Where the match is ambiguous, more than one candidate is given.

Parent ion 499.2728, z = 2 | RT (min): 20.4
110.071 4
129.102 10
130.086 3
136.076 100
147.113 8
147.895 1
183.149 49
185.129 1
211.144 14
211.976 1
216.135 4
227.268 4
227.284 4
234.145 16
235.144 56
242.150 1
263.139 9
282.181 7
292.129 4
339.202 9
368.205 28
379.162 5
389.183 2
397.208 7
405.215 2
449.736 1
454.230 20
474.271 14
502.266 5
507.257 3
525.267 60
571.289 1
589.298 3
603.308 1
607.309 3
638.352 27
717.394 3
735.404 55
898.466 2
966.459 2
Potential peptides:
* VYPIAGYSK (prob. 99%)
Molecular formula: C48H72N10O13
Error: +3.0 ppm
Bonds covered: 8 of 8
Precursor neutral mass: 996.531 Da
Residues the ladder does not order: none
Fragment matches:
- y1-H2O, 129.102
- y1-NH3, 130.086
- imm Y, 136.076
- y1, 147.113
- internal-PI-CO, 183.149
- internal-IA, 185.129
- internal-PI, 211.144
- y2-H2O, 216.135
- y2, 234.145
- a2, 235.144
- internal-IAG, 242.150
- b2, 263.139
- internal-PIA, 282.181
- internal-AGY, 292.129
- internal-PIAG, 339.202
- y7++, 368.205
- internal-AGYS, 379.162
- y3, 397.208
- internal-IAGY, 405.215
- y8++, 449.736
- y4, 454.230
- internal-PIAGY, 502.266
- y5-H2O, 507.257
- y5, 525.267
- internal-PIAGYS, 589.298
- y6, 638.352
- y7-H2O, 717.394
- y7, 735.404
- y8, 898.466

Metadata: Proteolysis: trypsin. The spectra were recorded with HCD fragmentation.